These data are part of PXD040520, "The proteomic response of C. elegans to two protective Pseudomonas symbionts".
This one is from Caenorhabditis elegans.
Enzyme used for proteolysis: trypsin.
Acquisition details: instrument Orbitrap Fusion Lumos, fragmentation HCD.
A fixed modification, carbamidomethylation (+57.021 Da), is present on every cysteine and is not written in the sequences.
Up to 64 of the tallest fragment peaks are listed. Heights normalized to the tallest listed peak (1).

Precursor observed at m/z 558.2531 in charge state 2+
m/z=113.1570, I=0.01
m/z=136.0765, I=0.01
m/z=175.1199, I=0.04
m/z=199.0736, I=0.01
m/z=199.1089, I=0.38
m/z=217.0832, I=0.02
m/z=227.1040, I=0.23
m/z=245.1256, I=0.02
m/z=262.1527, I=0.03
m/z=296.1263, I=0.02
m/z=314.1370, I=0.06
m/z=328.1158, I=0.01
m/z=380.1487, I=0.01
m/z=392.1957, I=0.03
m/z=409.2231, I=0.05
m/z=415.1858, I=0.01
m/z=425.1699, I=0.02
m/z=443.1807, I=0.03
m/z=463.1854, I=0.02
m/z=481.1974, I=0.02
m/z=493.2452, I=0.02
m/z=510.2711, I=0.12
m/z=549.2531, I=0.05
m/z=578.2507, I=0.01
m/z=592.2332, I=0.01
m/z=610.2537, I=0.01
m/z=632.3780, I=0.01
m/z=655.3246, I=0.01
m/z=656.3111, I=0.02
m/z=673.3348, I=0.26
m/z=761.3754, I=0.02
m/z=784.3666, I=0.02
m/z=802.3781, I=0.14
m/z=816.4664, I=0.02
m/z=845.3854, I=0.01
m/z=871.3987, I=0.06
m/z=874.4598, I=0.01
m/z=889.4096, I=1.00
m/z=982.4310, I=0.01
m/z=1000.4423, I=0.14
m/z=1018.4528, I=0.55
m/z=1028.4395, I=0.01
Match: PESEYTFSR
Probability: 0.99
Molecular formula: C49H70N12O18 | Calculated mass: 1114.4931 Da | Precursor mass error: -1.3 ppm | Matched intensity: 95% | Backbone bonds with an ion: 8 of 8 | Termini: one end was not made by the enzyme | Order not fixed by the main ion series: none
Peak identities:
m/z=113.1570, I=0.01 "?"
m/z=136.0765, I=0.01 "Imm-Y"
m/z=175.1199, I=0.04 "y1"
m/z=199.0736, I=0.01 "internal ES-H2O"
m/z=199.1089, I=0.38 "a2"
m/z=217.0832, I=0.02 "internal ES"
m/z=227.1040, I=0.23 "b2"
m/z=245.1256, I=0.02 "y2-NH3"
m/z=262.1527, I=0.03 "y2"
m/z=296.1263, I=0.02 "b3-H2O"
m/z=314.1370, I=0.06 "b3"
m/z=328.1158, I=0.01 "?"
m/z=380.1487, I=0.01 "internal SEY"
m/z=392.1957, I=0.03 "y3-NH3"
m/z=409.2231, I=0.05 "y3"
m/z=415.1858, I=0.01 "a4"
m/z=425.1699, I=0.02 "b4-H2O"
m/z=443.1807, I=0.03 "b4"
m/z=463.1854, I=0.02 "?"
m/z=481.1974, I=0.02 "internal SEYT"
m/z=493.2452, I=0.02 "y4-NH3"
m/z=510.2711, I=0.12 "y4"
m/z=549.2531, I=0.05 "parent-H2O++"
m/z=578.2507, I=0.01 "?"
m/z=592.2332, I=0.01 "?"
m/z=610.2537, I=0.01 "?"
m/z=632.3780, I=0.01 "?"
m/z=655.3246, I=0.01 "y5-H2O"
m/z=656.3111, I=0.02 "y5-NH3"
m/z=673.3348, I=0.26 "y5"
m/z=761.3754, I=0.02 "?"
m/z=784.3666, I=0.02 "y6-H2O"
m/z=802.3781, I=0.14 "y6"
m/z=816.4664, I=0.02 "?"
m/z=845.3854, I=0.01 "?"
m/z=871.3987, I=0.06 "y7-H2O"
m/z=874.4598, I=0.01 "?"
m/z=889.4096, I=1.00 "y7"
m/z=982.4310, I=0.01 "?"
m/z=1000.4423, I=0.14 "y8-H2O"
m/z=1018.4528, I=0.55 "y8"
m/z=1028.4395, I=0.01 "?"